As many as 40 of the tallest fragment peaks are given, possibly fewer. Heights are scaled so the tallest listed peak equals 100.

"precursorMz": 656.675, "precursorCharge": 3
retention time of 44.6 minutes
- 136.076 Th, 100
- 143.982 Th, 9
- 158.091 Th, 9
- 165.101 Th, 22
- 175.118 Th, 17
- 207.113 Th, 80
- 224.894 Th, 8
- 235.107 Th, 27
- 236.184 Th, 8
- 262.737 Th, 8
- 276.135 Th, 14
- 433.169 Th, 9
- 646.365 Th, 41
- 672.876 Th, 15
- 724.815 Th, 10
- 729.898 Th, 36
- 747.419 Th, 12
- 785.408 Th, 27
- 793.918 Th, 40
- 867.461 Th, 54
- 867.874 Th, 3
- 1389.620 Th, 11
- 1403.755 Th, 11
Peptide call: AYFQNAQERLTPFVQR (90%)
Mods: none
Elemental formula: C89H134N26O25
Monoisotopic mass: 1967.0013 Da
Intensity explained: 83%
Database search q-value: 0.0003
Precursor neutral mass: 1967.003 Da
Identified fragments: 136.076: imm(Y), 158.091: y1-17, 175.118: y1, 207.113: a2, 235.107: b2, 276.135: internal-FQ, 646.365: y5, 672.876: y11^2, 729.898: y12^2, 747.419: y6, 785.408: y13-17^2, 793.918: y13^2, 867.461: y14^2

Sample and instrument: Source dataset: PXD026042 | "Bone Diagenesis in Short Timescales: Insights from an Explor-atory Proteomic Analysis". In terms of species, the sample is from Rattus rattus. Experimental condition: material: limb bone; extract: acid-insoluble guanidine hydrochloride extract. Proteolysis was carried out with trypsin. Note that the instrument was Q Exactive HF.